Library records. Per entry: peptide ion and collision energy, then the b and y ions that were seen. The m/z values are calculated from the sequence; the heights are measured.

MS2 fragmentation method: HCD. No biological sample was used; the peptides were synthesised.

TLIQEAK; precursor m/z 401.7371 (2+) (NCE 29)
<peaks>
147.113; 5 <y1>,
215.139; 30 <b2>,
218.150; 18 <y2>,
294.671; 2 <y5^2>,
328.223; 1 <b3>,
347.193; 16 <y3>,
351.213; 1 <y6^2>,
475.251; 24 <y4>,
588.335; 100 <y5>,
701.419; 10 <y6>
</peaks>

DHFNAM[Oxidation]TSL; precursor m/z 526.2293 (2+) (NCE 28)
<peaks>
110.071; 1 <immonium H>,
132.102; 39 <y1>,
219.134; 74 <y2>,
253.093; 39 <b2>,
293.124; 6 <b5^2>,
320.182; 15 <y3>,
366.642; 42 <b6^2>,
400.162; 23 <b3>,
417.166; 18 <b7^2>,
460.682; 2 <b8^2>,
467.217; 4 <y4>,
514.204; 26 <b4>,
538.254; 1 <y5>,
585.242; 100 <b5>,
732.277; 88 <b6>,
833.325; 39 <b7>,
920.357; 16 <b8>
</peaks>

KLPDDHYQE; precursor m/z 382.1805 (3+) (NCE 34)
<peaks>
148.060; 100 <y1>,
242.186; 59 <b2>,
339.239; 10 <b3>,
353.680; 49 <b6^2>,
435.211; 19 <b7^2>,
454.266; 11 <b4>,
569.293; 31 <b5>,
706.352; 65 <b6>,
869.415; 4 <b7>
</peaks>

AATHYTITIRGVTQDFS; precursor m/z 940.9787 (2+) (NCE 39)
<peaks>
143.081; 26 <b2>,
244.129; 24 <b3>,
253.118; 12 <y2>,
381.188; 89 <b4>,
544.251; 42 <b5>,
593.322; 12 <b11^2>,
645.299; 15 <b6>,
758.383; 11 <b7>,
909.442; 26 <y8>,
1022.527; 23 <y9>,
1123.574; 59 <y10>,
1236.658; 49 <y11>,
1337.706; 100 <y12>,
1500.769; 91 <y13>
</peaks>